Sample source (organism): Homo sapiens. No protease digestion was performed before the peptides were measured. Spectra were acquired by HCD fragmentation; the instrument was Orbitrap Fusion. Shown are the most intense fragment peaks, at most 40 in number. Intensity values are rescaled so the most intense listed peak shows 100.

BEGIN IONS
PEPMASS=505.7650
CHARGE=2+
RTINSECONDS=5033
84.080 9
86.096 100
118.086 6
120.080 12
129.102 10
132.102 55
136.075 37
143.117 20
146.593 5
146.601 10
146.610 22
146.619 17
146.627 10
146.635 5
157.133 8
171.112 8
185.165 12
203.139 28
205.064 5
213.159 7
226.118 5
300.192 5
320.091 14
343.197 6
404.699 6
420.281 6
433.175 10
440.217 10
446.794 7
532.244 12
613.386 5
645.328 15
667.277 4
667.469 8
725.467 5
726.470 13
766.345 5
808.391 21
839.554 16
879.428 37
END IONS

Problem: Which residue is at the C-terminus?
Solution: Leucine or isoleucine [L/I].

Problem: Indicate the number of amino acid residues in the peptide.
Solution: Peptide length = 9 residues.

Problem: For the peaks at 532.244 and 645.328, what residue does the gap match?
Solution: The residue matching the gap of 113.084 is leucine or isoleucine (L/I), residue mass 113.084.

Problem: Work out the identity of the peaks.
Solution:
132.10: y1 +I
203.14: y2 +A
213.16: b2 +VL
532.24: b5 +DGM[Oxidation]
645.33: b6 +I
808.39: b7 +Y
879.43: b8 +A
185.17: a2
300.19: a3
205.06: int(GM[Oxidation])
320.09: int(DGM[Oxidation])
433.18: int(LDGM[Oxidation])
86.10: L/I immonium
136.08: Y immonium

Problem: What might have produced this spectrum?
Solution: VLDGM[Oxidation]IYAI
Confidence in the match: almost certain